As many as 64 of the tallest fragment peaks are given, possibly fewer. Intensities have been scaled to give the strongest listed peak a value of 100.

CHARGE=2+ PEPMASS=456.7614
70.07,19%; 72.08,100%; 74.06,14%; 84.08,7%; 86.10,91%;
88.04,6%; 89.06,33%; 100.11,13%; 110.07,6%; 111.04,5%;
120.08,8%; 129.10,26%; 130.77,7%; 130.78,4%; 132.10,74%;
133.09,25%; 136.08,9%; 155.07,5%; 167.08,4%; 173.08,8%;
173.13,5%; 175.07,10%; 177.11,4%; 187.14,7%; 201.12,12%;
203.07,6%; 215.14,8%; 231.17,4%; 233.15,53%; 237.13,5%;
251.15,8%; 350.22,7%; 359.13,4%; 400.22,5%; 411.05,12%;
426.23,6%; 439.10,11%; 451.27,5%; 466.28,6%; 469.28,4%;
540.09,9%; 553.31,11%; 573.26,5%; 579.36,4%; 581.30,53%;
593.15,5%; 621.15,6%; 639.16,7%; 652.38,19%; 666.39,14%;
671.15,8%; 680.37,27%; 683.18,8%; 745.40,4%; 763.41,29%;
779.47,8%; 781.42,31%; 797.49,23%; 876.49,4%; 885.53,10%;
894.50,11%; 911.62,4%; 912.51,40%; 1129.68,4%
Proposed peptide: DSKLHVTL, probability 99%
Modifications: none
Chemical formula: C40H69N11O13
Monoisotopic mass: 911.5076 Da
Matched intensity: 68%
Protein: Plexin-B2 (PLXNB2, O15031)
Residues: 750-757
Species: Homo sapiens
Precursor neutral mass: 911.508 Da
Peak assignments:
70.07,19% "?"; 72.08,100% "imm. V"; 74.06,14% "imm. T"; 84.08,7% "imm. K-NH3"; 86.10,91% "imm. L/I";
88.04,6% "a1"; 89.06,33% "?"; 100.11,13% "?"; 110.07,6% "imm. H"; 111.04,5% "?";
120.08,8% "?"; 129.10,26% "?"; 130.77,7% "?"; 130.78,4% "?"; 132.10,74% "y1";
133.09,25% "?"; 136.08,9% "?"; 155.07,5% "?"; 167.08,4% "?"; 173.08,8% "?";
173.13,5% "internal-VT-CO"; 175.07,10% "a2"; 177.11,4% "?"; 187.14,7% "?"; 201.12,12% "internal-VT";
203.07,6% "b2"; 215.14,8% "y2-H2O"; 231.17,4% "?"; 233.15,53% "y2"; 237.13,5% "internal-HV";
251.15,8% "internal-LH"; 350.22,7% "internal-LHV"; 359.13,4% "?"; 400.22,5% "?"; 411.05,12% "?";
426.23,6% "b4-H2O"; 439.10,11% "?"; 451.27,5% "y4-H2O"; 466.28,6% "internal-SKLH"; 469.28,4% "y4";
540.09,9% "?"; 553.31,11% "a5"; 573.26,5% "?"; 579.36,4% "?"; 581.30,53% "b5";
593.15,5% "?"; 621.15,6% "?"; 639.16,7% "?"; 652.38,19% "a6"; 666.39,14% "?";
671.15,8% "?"; 680.37,27% "b6"; 683.18,8% "?"; 745.40,4% "?"; 763.41,29% "b7-H2O";
779.47,8% "y7-H2O"; 781.42,31% "b7"; 797.49,23% "y7"; 876.49,4% "?"; 885.53,10% "?";
894.50,11% "?"; 911.62,4% "?"; 912.51,40% "prec"; 1129.68,4% "?"

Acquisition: In terms of species, the sample is from Homo sapiens. Sample details: material: lung tumor tissue; clinical group: non-small cell lung carcinoma; extract: MHC class I immunoprecipitation (W6/32), eluted peptides. The analysis was done without digesting the sample with a protease. Instrument = orbitrap.